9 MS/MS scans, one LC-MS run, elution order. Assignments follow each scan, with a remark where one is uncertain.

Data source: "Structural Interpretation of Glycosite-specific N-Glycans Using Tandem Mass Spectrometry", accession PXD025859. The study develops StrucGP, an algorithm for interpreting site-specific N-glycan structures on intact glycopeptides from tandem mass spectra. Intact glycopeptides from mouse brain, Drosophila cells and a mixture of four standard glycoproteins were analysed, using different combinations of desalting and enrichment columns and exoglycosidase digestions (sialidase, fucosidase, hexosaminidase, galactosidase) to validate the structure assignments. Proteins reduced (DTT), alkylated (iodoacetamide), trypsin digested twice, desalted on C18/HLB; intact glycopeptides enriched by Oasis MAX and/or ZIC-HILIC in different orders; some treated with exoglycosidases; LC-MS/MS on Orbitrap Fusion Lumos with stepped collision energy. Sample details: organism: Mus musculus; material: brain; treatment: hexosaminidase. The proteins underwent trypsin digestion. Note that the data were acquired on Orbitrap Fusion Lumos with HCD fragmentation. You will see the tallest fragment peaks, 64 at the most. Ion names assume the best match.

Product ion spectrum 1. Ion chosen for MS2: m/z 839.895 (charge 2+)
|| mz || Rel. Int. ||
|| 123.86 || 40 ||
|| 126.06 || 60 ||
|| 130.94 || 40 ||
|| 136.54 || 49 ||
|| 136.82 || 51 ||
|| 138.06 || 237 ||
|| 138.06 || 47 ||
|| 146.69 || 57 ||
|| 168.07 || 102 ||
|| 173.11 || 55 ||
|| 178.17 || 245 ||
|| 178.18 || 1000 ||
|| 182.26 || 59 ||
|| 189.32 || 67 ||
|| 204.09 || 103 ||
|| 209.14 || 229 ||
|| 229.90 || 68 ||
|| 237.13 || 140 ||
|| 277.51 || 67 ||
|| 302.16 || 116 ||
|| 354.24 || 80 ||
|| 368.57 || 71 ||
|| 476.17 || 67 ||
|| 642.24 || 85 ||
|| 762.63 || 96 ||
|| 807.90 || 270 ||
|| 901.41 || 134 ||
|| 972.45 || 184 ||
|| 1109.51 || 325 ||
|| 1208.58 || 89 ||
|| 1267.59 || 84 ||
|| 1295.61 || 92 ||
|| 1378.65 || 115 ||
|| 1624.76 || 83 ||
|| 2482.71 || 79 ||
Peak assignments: 901.41 y9; 972.45 y10; 1109.51 y11; 1208.58 y12; 1295.61 y13; 237.13 b2; 1378.65 y14-64; 209.14 a2; 807.90 precursor-64^2
Proposed peptide: HVM[+15.9949]SVHASGDASHTAR (fairly confident)
Calculated monoisotopic mass: 1677.7642 Da
Explained intensity: 34%

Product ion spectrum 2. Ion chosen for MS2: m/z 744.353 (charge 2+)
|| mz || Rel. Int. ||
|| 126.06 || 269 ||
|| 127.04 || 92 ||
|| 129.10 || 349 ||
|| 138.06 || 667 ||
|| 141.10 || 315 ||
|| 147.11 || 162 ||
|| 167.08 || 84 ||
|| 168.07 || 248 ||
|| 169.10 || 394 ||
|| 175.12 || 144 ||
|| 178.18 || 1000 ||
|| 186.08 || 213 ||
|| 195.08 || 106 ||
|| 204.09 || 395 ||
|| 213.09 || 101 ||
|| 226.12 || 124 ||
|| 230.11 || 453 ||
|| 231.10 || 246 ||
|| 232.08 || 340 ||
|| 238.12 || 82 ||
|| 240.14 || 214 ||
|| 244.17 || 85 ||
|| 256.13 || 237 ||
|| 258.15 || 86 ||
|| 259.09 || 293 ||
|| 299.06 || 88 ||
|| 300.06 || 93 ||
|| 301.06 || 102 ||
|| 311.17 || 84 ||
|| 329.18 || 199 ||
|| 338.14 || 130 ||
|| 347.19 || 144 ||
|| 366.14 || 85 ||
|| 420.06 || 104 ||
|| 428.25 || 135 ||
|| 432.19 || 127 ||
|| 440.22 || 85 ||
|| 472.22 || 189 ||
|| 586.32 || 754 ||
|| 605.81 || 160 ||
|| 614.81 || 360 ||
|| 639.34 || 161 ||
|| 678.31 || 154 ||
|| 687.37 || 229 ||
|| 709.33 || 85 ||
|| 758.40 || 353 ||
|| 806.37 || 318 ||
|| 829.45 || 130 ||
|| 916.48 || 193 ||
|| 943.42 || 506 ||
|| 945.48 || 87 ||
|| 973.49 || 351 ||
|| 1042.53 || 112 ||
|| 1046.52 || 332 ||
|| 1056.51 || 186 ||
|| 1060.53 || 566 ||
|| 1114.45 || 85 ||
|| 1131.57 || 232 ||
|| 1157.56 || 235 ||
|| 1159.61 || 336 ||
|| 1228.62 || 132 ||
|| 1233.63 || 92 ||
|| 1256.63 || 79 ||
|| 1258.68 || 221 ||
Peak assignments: 175.12 y1; 678.31 y6; 806.37 y7; 943.42 y8; 472.22 y8^2; 1056.51 y9; 1157.56 y10; 1256.63 y11; 232.08 b2; 432.19 b4
Proposed peptide: AC[+57.0215]VTLHQEEASSR (confident)
Calculated monoisotopic mass: 1486.6834 Da
Explained intensity: 15%
Probable co-eluting peptide: EEPASGSAATPAAAEK, 2+, precursor 743.86. Ions: 147.11 y1; 259.09 b2; 347.19 y3; 586.32 y6; 687.37 y7; 758.40 y8; 829.45 y9; 916.48 y10; 973.49 y11; 1060.53 y12; 1131.57 y13; 1228.62 y14

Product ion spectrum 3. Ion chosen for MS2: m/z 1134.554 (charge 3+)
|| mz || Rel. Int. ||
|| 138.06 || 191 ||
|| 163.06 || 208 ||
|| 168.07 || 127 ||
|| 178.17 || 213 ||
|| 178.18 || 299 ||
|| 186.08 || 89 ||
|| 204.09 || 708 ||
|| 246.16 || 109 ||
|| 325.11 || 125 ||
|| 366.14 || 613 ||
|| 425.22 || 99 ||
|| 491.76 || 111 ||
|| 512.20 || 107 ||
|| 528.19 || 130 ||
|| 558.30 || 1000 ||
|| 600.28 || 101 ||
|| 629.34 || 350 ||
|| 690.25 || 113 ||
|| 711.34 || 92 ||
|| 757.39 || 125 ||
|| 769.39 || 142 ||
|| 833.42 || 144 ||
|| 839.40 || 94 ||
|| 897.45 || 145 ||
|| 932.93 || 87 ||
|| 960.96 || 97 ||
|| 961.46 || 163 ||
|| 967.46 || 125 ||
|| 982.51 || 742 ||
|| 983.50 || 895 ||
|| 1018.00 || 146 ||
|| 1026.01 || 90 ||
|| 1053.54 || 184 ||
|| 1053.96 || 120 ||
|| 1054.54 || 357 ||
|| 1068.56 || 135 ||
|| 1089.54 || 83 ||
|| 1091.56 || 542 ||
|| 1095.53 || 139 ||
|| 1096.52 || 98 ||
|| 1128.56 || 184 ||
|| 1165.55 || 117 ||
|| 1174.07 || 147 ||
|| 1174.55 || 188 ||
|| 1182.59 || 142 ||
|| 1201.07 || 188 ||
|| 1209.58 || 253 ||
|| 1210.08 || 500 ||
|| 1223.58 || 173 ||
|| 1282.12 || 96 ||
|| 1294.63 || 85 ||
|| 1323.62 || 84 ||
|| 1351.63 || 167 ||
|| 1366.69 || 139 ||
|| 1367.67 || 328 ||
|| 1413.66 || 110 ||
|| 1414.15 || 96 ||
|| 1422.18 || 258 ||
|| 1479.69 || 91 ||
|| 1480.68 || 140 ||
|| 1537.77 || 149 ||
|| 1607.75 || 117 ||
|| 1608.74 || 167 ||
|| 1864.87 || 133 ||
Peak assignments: 1095.53 y10; 1864.87 y18; 932.93 y18^2; 961.46 y19^2; 982.51 b9; 1537.77 b15; 1351.63 y13-17; 1366.69 b13-17; 1128.56 precursor-18^3
Proposed peptide: QDLQSSPLLNSSIPGPSPNTSVSEM[+15.9949]KSASGQNK (tentative)

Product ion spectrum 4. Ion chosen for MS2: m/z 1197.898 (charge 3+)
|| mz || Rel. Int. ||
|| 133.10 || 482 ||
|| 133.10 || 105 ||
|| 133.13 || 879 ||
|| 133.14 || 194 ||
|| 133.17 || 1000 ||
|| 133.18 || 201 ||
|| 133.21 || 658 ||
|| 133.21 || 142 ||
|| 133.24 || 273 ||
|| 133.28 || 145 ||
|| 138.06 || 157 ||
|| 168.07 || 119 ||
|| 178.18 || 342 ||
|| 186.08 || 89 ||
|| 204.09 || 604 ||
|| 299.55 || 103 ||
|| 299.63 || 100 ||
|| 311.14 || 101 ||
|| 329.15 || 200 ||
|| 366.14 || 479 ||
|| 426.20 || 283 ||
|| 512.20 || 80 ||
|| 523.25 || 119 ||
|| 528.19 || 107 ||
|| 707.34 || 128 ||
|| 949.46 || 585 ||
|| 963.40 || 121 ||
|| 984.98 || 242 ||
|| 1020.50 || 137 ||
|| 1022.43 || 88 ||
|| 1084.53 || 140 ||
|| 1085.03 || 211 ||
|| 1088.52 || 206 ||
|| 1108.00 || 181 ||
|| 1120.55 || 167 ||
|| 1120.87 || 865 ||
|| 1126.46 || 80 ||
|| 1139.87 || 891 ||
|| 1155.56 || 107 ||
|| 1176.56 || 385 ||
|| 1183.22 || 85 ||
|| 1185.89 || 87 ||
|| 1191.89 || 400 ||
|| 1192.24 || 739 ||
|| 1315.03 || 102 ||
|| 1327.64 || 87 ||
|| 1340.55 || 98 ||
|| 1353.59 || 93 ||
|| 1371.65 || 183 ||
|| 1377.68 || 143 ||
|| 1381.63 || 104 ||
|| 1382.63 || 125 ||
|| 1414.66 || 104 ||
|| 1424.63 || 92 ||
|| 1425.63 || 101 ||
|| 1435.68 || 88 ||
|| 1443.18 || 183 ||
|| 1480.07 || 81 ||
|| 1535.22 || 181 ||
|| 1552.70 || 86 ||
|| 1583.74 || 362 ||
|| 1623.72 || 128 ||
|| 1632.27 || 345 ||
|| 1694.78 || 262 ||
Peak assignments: 1377.68 y14; 949.46 y19^2; 984.98 y20^2; 1020.50 y21^2; 1084.53 y23^2; 1155.56 y25^2; 1327.64 y29^2; 1414.66 y31^2; 1443.18 y32^2; 1535.22 y34^2; 1583.74 y35^2; 1632.27 y36^2; 1120.87 y37^3; 1139.87 y38^3; 329.15 b4; 426.20 b5; 523.25 b6; 707.34 b8; 1353.59 b16; 1424.63 b17; 1552.70 b19; 1623.72 b20; 1694.78 b21; 1108.00 b26^2; 311.14 b4-18; 1176.56 precursor-64^3; 1191.89 precursor-18^3; 1085.03 y23^2+i; 1425.63 b17+i
Proposed peptide: SSGPPPPSGSSGSEAAAGAAAPASQHPATGTGAVQTEAM[+15.9949]K (fairly confident)
Calculated monoisotopic mass: 3590.6543 Da
Explained intensity: 45%

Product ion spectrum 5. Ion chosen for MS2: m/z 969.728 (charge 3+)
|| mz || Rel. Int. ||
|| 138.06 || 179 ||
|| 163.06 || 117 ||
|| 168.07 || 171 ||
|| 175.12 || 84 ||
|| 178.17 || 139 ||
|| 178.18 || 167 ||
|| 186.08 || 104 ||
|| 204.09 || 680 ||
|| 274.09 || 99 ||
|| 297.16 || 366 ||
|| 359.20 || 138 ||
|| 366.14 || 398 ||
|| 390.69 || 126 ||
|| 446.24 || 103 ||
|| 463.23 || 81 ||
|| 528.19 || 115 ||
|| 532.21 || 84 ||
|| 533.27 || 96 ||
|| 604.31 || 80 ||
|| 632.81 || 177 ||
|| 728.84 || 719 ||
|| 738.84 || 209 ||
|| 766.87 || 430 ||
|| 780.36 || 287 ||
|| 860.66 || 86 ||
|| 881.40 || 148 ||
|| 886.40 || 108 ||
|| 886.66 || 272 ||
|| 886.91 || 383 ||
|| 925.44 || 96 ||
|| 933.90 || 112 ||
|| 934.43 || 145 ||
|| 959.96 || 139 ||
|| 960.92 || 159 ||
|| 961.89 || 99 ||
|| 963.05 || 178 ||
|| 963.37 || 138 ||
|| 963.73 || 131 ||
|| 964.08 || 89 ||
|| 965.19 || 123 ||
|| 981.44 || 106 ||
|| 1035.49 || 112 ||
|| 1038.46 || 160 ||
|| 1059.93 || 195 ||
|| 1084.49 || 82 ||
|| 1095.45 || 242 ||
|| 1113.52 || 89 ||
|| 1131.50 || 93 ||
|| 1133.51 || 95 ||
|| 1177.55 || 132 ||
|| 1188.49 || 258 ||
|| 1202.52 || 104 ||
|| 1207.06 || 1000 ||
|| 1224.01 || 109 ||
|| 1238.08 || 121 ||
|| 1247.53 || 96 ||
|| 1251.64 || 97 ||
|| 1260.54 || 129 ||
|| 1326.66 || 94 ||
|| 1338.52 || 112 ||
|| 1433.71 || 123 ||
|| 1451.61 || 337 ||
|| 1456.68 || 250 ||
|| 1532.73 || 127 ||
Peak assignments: 175.12 y1; 1059.93 y20^2; 1095.45 y21^2; 1188.49 y23^2; 1224.01 y24^2; 532.21 b5; 963.73 precursor-18^3
Proposed peptide: EMEAAGEAGADGGASPDSEHC[+57.0215]GPELC[+57.0215]FR (tentative)

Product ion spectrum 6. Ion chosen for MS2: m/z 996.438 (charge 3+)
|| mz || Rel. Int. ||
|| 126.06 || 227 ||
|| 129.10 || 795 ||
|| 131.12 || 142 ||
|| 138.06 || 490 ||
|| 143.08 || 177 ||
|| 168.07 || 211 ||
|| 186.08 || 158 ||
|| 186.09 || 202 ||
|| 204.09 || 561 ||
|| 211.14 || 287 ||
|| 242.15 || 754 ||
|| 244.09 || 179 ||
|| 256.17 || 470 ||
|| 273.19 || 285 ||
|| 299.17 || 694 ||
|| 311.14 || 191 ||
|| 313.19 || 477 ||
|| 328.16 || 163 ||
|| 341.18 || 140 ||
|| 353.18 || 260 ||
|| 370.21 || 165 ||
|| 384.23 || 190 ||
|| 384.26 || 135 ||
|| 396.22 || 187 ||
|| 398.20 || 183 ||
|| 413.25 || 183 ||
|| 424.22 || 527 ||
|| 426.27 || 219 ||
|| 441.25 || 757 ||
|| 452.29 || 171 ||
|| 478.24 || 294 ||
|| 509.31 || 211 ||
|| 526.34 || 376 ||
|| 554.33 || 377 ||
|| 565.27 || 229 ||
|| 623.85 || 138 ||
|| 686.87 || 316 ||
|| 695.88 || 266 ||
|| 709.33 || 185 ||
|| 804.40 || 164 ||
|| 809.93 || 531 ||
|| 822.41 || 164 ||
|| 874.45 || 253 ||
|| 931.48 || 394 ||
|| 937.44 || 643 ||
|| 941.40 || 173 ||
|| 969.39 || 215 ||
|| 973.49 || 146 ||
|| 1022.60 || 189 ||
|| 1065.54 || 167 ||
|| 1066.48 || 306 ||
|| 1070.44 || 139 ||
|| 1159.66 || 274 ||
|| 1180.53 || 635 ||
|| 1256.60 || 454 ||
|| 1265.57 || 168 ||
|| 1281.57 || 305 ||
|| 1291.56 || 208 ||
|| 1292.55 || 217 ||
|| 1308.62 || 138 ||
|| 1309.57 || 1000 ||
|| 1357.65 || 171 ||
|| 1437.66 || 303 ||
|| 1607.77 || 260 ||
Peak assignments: 1309.57 y25^2; 242.15 b3; 299.17 b4; 370.21 b5
Proposed peptide: LGAGALNPGSYASLEDTSDKM[+15.9949]DGTASDDGR (tentative)

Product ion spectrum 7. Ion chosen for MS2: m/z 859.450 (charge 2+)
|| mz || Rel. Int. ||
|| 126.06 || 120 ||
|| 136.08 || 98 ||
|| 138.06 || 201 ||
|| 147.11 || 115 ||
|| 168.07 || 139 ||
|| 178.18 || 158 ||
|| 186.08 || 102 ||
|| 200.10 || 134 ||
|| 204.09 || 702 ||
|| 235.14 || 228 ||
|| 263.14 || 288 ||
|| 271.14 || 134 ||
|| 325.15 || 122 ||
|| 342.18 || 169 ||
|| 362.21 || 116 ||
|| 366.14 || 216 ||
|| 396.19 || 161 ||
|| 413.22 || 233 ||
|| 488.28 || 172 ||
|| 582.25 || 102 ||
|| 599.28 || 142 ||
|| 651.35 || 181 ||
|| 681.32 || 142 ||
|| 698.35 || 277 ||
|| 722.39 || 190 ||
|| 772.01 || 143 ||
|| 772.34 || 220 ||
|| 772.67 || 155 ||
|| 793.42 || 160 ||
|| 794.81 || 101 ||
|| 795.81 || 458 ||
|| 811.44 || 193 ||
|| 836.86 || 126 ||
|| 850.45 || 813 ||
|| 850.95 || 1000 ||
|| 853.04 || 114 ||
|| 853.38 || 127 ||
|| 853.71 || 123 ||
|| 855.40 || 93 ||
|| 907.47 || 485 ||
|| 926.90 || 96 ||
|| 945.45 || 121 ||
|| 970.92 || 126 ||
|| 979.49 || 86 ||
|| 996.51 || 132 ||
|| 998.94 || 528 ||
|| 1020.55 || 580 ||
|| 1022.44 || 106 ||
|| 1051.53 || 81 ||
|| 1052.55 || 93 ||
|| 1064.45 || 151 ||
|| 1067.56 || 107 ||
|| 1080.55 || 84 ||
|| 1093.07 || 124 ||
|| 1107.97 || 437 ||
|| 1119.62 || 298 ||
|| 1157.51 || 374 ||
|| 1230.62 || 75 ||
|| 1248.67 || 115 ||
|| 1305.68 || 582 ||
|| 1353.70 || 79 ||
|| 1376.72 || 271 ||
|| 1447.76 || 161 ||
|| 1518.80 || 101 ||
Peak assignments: 147.11 y1; 1248.67 y15; 1305.68 y16; 1376.72 y17; 1447.76 y18; 1518.80 y19; 200.10 b3; 271.14 b4; 342.18 b5; 413.22 b6; 681.32 b10; 1020.55 y12-17; 850.45 precursor-18^2; 850.95 precursor-17^2
Proposed peptide: AGAAAAGGPGGGGPGPVAQGLK (fairly confident)
Calculated monoisotopic mass: 1716.8907 Da
Explained intensity: 33%

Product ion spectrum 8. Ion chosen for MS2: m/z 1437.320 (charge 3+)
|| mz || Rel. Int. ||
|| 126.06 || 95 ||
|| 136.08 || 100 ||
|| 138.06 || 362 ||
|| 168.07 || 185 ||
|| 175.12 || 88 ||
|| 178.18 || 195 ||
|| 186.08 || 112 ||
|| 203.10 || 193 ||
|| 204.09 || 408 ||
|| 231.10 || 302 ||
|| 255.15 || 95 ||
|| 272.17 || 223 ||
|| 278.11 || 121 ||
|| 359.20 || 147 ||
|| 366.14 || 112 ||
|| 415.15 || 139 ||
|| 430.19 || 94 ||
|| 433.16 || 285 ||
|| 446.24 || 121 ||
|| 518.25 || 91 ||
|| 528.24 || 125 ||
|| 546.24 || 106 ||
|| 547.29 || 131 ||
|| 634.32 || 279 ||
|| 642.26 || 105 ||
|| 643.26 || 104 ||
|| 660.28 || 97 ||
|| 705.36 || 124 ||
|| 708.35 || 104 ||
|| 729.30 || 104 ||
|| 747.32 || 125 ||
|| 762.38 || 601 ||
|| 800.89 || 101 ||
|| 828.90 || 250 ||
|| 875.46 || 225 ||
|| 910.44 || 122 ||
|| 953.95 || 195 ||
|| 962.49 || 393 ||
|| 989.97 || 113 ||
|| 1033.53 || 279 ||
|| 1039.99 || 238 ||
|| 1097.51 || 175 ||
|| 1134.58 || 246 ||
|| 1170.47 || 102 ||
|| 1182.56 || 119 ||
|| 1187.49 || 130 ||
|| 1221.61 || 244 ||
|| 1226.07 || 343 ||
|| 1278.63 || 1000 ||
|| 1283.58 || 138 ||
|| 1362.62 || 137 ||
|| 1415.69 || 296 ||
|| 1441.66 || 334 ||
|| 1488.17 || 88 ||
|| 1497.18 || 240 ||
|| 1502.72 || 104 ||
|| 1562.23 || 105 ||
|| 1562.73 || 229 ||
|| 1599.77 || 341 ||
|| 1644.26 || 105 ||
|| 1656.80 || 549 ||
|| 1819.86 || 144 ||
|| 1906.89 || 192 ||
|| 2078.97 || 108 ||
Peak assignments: 175.12 y1; 272.17 y2; 359.20 y3; 446.24 y4; 547.29 y5; 634.32 y6; 705.36 y7; 762.38 y8; 875.46 y9; 962.49 y10; 1033.53 y11; 1134.58 y12; 1221.61 y13; 1278.63 y14; 1415.69 y15; 708.35 y15^2; 1502.72 y16; 1599.77 y17; 1656.80 y18; 828.90 y18^2; 1819.86 y19; 1906.89 y20; 953.95 y20^2; 2078.97 y22; 1039.99 y22^2; 1097.51 y23^2; 1182.56 y25^2; 1226.07 y26^2; 1283.58 y27^2; 1362.62 y29^2; 1441.66 y31^2; 1562.23 y33^2; 231.10 b2; 433.16 b4; 546.24 b5; 660.28 b6; 747.32 b7; 1187.49 b10; 255.15 y2-17; 1497.18 y32-17^2; 415.15 b4-18; 528.24 b5-18; 643.26 b6-17; 729.30 b7-18; 1170.47 b10-17; 203.10 a2; 518.25 a5; 278.11 int(YN); 430.19 int(SDLN); 136.08 imm Y; 1562.73 y33^2+i
Proposed peptide: TESDLNSYNYLQGTSADSGIDTASYGPSHGSTASLGASTSSPR (fairly confident)
Calculated monoisotopic mass: 4308.9167 Da
Explained intensity: 84%

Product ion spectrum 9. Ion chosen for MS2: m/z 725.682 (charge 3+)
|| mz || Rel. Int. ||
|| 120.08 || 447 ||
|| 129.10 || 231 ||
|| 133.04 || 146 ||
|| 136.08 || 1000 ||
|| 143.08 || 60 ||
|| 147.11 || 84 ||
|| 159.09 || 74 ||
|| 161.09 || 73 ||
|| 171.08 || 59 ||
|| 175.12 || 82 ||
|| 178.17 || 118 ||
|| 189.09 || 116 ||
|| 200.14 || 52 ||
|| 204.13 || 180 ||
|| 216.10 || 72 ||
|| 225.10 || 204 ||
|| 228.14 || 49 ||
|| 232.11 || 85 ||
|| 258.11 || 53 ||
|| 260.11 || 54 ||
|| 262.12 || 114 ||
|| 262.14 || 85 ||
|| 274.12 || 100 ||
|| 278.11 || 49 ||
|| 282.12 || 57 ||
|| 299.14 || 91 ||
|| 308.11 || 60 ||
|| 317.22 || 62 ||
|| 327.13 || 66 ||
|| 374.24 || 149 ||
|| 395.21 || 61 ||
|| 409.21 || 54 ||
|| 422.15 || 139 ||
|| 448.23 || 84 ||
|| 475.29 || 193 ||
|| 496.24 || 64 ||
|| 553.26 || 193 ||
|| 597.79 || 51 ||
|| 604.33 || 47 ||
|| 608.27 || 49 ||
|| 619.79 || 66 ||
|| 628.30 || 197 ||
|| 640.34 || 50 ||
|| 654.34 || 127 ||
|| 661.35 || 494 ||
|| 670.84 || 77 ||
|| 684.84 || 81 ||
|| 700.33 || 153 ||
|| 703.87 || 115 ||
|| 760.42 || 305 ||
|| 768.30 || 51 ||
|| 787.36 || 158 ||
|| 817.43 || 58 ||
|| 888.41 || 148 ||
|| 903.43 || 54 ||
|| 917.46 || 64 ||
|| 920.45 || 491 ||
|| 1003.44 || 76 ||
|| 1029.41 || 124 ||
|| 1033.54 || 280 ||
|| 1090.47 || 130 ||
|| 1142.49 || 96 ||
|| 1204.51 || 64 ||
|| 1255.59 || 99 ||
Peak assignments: 147.11 y1; 204.13 y2; 317.22 y3; 374.24 y4; 475.29 y5; 604.33 y6; 661.35 y7; 760.42 y8; 920.45 y9; 1033.54 y10; 189.09 b2; 608.27 b6; 768.30 b7; 1029.41 b9; 1142.49 b10; 1255.59 b11; 129.10 y1-18; 903.43 y9-17; 171.08 b2-18; 258.11 b3-18; 161.09 a2; 200.14 int(NI-28); 216.10 int(SQ); 228.14 int(NI); 232.11 int(C[+57.0215]V-28); 260.11 int(C[+57.0215]V); 262.12 int(FN); 274.12 int(LC[+57.0215]); 308.11 int(FC[+57.0215]); 422.15 int(C[+57.0215]FN); 120.08 imm F; 133.04 imm C(cam)
Proposed peptide: STSQGFC[+57.0215]FNILC[+57.0215]VGETGIGK (confident)
Calculated monoisotopic mass: 2174.0136 Da
Explained intensity: 54%
Probable co-eluting peptide: SHGLKPMAFNDGIYYNSDTSFGSFDK, 4+, precursor 725.33. Ions: 225.10 b2; 262.14 y2; 282.12 b3; 395.21 b4; 409.21 y3; 496.24 y4; 553.26 y5; 700.33 y6; 787.36 y7; 888.41 y8; 1003.44 y9; 1090.47 y10; 1204.51 y11